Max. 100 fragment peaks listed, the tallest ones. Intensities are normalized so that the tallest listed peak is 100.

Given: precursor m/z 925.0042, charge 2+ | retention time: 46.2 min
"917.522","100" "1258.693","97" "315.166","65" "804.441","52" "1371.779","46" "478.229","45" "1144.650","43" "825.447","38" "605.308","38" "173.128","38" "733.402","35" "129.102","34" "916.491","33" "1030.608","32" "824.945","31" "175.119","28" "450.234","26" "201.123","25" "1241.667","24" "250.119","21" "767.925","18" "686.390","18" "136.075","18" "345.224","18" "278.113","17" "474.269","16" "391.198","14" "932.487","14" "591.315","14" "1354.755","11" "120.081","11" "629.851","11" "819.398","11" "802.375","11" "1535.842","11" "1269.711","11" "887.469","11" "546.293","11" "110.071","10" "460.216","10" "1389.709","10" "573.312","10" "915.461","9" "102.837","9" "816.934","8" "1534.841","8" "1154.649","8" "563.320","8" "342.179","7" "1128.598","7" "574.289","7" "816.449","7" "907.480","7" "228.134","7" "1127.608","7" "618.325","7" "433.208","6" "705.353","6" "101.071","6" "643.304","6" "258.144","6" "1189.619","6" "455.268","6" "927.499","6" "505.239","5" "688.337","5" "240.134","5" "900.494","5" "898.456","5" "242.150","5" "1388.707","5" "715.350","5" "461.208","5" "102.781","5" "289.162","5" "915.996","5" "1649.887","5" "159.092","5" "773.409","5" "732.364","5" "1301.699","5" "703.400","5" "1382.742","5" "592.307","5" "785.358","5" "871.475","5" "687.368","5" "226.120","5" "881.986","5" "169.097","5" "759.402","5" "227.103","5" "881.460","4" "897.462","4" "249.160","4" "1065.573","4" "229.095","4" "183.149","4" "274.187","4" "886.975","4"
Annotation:
y1	175.119
y2	274.187
y3	345.224
y4	474.269
y5	605.308
y6	733.402
y7	804.441
y8	917.522
y9	1030.608
y10	1144.650
y11	1258.693
y11++	629.851
y12	1371.779
y12++	686.390
y13	1534.841
y13++	767.925
y14++	824.945
b2	201.123
b3	315.166
b4	478.229
b5	591.315
b6	705.353
b7	819.398
b8	932.487
y8-NH3	900.494
y11-NH3	1241.667
y12-NH3	1354.755
b4-H2O	460.216
b4-NH3	461.208
b5-NH3	574.289
b7-NH3	802.375
b8-NH3	915.461
a2	173.128
a4	450.234
a5	563.320
parent-H2O++	915.996
parent-NH3++	916.491
internal-LN	228.134
internal-NN	229.095
internal-NY-CO	250.119
internal-NY	278.113
internal-LNN	342.179
internal-LNY	391.198
internal-NYLN	505.239
immonium Y	136.075
y14++ iso1	825.447
y13 iso1	1535.842
Assignment: SLNYLNNILAKMEAVR
Confidence: almost certain, 99%
PTMs: none
Chemical formula: C81H137N23O24S
Mass error: +0.6 ppm
Intensity explained: 76%
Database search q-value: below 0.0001
Protein: Branched-chain-amino-acid aminotransferase (ilvE, B2UQ25)
Organism: Akkermansia muciniphila
Order not shown by the fragments: S1-L2

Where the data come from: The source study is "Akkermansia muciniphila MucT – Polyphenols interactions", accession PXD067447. Organism(s): Akkermansia muciniphila ATCC BAA-835. Sample conditions: strain: MucT (ATCC BAA-835); material: cells; medium: basal medium; treatment: vehicle control; time: 21 h. For digestion, trypsin was used. The instrument in this experiment was Orbitrap Exploris 480; ions were fragmented by HCD.